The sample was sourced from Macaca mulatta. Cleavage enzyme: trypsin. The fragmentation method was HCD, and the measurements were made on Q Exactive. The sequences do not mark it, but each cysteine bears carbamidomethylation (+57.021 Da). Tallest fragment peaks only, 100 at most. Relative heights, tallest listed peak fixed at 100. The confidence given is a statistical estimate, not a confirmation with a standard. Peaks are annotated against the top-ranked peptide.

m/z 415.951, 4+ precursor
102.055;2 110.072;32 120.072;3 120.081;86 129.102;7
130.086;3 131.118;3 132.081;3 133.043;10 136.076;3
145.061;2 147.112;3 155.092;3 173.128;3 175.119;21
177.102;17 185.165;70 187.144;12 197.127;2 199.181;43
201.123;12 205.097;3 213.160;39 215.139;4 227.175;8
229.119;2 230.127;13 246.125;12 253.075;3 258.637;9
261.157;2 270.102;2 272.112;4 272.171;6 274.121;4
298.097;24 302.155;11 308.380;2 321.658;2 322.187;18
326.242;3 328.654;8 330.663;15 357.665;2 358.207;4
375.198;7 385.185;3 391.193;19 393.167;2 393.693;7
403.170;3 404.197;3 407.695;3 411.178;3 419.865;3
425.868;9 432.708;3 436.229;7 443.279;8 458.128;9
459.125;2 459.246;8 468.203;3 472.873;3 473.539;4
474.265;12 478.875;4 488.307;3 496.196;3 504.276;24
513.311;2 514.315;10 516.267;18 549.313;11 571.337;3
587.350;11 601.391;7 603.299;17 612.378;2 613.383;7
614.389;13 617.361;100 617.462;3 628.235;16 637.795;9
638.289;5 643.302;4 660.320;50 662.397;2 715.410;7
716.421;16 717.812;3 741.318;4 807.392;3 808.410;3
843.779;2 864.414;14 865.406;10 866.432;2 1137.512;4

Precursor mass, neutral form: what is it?
M = (m/z − 1.00728) × 4 = 1659.775 Da.

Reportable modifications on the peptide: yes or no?
No reportable modification.

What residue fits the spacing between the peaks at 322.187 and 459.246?
Spacing 137.059 -> histidine (H), residue mass 137.059.

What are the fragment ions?
* 175.119 = y1
* 322.187 = y2
* 459.246 = y3
* 230.127 = y3^2
* 516.267 = y4
* 258.637 = y4^2
* 603.299 = y5
* 302.155 = y5^2
* 660.320 = y6
* 330.663 = y6^2
* 807.392 = y7
* 404.197 = y7^2
* 864.414 = y8
* 432.708 = y8^2
* 637.795 = y11^2
* 717.812 = y12^2
* 478.875 = y12^3
* 227.175 = b2
* 321.658 = y6-H2O^2
* 199.181 = a2
* 411.178 = internal LCH
* 458.128 = internal CHC
* 468.203 = internal HCLG
* 110.072 = imm(H)
* 120.081 = imm(F)
* 133.043 = imm(C(cam))

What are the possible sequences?
LLCHCLGFGSGHFR
Reliability: confident

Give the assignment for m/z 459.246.
m/z 459.246 represents y3, namely the last 3 residues (HFR), charge 1+.

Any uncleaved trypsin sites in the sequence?
There are none.

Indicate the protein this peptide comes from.
Fibronectin (FN1, G7N8U7), residues 2322 to 2335; it is shared, with other genes numbering 1.

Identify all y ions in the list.
y1, y2, y3, y4, y5, y6, y7, y8, y11 and y12.